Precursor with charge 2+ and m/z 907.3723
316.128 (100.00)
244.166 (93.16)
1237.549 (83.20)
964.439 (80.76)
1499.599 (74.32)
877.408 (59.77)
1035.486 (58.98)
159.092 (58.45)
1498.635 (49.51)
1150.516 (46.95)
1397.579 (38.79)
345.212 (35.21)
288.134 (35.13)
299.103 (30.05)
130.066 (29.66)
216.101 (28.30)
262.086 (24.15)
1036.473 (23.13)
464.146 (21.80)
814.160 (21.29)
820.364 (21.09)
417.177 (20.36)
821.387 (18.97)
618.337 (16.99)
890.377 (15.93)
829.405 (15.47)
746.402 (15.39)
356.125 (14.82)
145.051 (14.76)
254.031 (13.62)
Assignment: WETC[Carbamidomethyl]SDASGSDC[Carbamidomethyl]LTPK
Estimated probability: 0.99
Could also be: none
PTMs: carbamidomethylation on C4 and carbamidomethylation on C12
Monoisotopic mass: 1812.7295 Da
Precursor mass error: +0.3 ppm
Intensity explained: 73%
Bonds covered: 10 of 15
Protein's organism: Aspergillus oryzae
Precursor neutral mass: 1812.730 Da
Residues whose order the peaks leave open: W1-E2, G9-D11, C12-L13, P15-K16
Assigned peaks:
316.128 (100.00) = b2
244.166 (93.16) = y2
1237.549 (83.20) = y12
964.439 (80.76) = y9
1499.599 (74.32) = none
877.408 (59.77) = y8
1035.486 (58.98) = y10
159.092 (58.45) = immonium W
1498.635 (49.51) = y14
1150.516 (46.95) = y11
1397.579 (38.79) = y13
345.212 (35.21) = y3
288.134 (35.13) = a2
299.103 (30.05) = none
130.066 (29.66) = none
216.101 (28.30) = int. ASG
262.086 (24.15) = int. TC[Carbamidomethyl]
1036.473 (23.13) = none
464.146 (21.80) = int. TC[Carbamidomethyl]SD
814.160 (21.29) = none
820.364 (21.09) = none
417.177 (20.36) = b3
821.387 (18.97) = none
618.337 (16.99) = y5
890.377 (15.93) = none
829.405 (15.47) = none
746.402 (15.39) = none
356.125 (14.82) = none
145.051 (14.76) = none
254.031 (13.62) = none

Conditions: Species in the dataset: Lathyrus oleraceus and Aspergillus oryzae RIB40. Sample conditions: material: aqueous extract of colonized pea; time: 7 days; medium: whole yellow pea (solid-state fermentation). Proteins were proteolysed with trypsin. Acquired on Orbitrap Exploris 480.